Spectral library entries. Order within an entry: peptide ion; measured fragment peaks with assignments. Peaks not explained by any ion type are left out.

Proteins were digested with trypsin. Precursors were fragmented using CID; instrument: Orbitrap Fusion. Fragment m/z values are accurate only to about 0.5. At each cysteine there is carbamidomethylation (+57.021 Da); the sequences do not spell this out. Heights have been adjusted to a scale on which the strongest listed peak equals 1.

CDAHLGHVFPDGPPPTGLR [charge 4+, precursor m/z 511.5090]
468.7;0.20 (b13+++)
543.4;0.30 (y5)
544.4;0.12 (y5 13C)
622.4;0.17 (y6-H2O)
640.4;0.23 (y6)
641.4;0.08 (y6 13C)
654.0;1.00 (b12++)
702.5;0.19 (b13++)
Confidence in the match: 99%

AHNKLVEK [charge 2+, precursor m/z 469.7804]
209.1;0.58 (b2)
276.0;0.23 (y2)
375.4;0.44 (y3)
434.7;0.40 (y7++)
451.1;0.14 (b4)
461.2;1.00 (parent-H2O++)
616.3;0.32 (y5)
617.3;0.16 (y5 13C)
663.5;0.31 (b6)
730.4;0.88 (y6)
731.4;0.40 (y6 13C)
792.4;0.32 (b7)
793.4;0.11 (b7 13C)
Confidence in the match: 99%

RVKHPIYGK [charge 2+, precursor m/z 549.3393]
367.2;0.52 (y3)
368.3;0.16 (y3 13C)
384.3;0.38 (b3)
447.8;0.60 (b7++)
476.5;0.25 (b8++)
480.2;0.09 (y4)
503.4;0.22 (b4-H2O)
521.3;0.70 (b4)
522.3;0.13 (b4 13C)
540.5;1.00 (parent-H2O++)
577.4;0.64 (y5)
578.4;0.22 (y5 13C)
714.3;0.19 (y6)
731.6;0.91 (b6)
732.6;0.20 (b6 13C)
894.6;0.36 (b7)
895.4;0.17 (b7 13C)
951.6;0.08 (b8)
952.6;0.06 (b8 13C)
Confidence in the match: 99%